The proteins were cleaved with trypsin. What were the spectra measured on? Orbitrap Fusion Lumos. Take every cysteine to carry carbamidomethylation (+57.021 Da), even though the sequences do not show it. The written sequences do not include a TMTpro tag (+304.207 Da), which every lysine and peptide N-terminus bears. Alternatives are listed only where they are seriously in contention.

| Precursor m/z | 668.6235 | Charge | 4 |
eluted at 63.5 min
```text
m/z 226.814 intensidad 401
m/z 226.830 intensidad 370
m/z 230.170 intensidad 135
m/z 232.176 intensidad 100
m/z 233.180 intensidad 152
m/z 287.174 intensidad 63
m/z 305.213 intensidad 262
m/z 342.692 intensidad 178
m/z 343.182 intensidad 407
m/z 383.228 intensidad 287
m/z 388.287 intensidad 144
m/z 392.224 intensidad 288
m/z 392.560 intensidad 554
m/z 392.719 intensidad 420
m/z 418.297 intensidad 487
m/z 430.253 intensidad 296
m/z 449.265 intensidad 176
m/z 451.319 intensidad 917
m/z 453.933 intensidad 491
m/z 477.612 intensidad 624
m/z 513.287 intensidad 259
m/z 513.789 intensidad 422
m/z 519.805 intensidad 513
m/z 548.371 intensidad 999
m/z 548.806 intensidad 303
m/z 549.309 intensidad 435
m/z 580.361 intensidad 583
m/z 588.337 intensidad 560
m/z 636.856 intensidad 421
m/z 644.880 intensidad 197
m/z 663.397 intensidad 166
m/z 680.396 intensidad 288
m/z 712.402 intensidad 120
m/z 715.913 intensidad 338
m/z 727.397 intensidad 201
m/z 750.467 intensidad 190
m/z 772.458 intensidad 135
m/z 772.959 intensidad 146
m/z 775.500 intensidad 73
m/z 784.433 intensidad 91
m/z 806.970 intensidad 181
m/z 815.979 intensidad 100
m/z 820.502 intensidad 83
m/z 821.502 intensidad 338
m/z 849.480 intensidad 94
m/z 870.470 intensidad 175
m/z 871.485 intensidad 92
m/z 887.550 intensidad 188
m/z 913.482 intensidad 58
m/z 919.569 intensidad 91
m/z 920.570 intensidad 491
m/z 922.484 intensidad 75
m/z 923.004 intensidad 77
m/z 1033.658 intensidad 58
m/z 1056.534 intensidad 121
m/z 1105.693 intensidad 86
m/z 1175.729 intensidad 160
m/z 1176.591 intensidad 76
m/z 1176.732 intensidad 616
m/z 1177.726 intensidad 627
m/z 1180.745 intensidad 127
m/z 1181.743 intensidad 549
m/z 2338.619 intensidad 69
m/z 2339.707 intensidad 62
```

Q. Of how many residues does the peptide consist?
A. 15 residues.

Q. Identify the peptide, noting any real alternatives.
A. GEKDHLAALSQWM[Oxidation]EK - 99%

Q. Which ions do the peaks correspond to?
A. y1+ (451.32) | y2+ (580.36) | y3+ (727.40) | y4+ (913.48) | b4++ (519.81) | b5++ (588.34) | b5+++ (392.56) | b6++ (644.88) | b6+++ (430.25) | b7++ (680.40) | b7+++ (453.93) | b8++ (715.91) | b8+++ (477.61) | b9++ (772.46) | b10++ (815.98) | y3-CH4SO+ (663.40) | y4-CH4SO+ (849.48) | b10-H2O++ (806.97) | b11-NH3++ (871.49) | tag ion (305.21) | b9++ 13C (772.96)

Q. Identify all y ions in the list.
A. y1, y2, y3 and y4.

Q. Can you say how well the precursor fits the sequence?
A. Compared with the calculated m/z (668.6228), the error amounts to +1.0 ppm.